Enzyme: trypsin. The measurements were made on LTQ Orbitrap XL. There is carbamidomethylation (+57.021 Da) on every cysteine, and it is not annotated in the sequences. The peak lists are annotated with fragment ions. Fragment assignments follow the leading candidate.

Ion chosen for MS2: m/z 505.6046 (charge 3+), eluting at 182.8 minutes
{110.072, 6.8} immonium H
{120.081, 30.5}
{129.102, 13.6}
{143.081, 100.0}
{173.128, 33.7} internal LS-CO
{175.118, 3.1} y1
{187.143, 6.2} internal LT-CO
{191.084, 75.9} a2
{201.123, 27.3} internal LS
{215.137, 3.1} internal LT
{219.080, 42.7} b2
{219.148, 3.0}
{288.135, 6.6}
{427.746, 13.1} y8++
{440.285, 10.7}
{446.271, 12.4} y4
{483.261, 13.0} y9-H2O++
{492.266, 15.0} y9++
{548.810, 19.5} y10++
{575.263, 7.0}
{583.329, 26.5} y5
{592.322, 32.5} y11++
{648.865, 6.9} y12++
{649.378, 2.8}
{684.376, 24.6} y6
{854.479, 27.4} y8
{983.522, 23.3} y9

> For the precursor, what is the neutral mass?
Neutral mass: 1513.792 Da; formula: (m/z − 1.00728) × 3.

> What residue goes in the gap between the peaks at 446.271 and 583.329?
Measured gap 137.058 versus residue mass 137.059: a match to histidine (H).

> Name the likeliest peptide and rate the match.
SMLSLEGLTHAISR, 0.99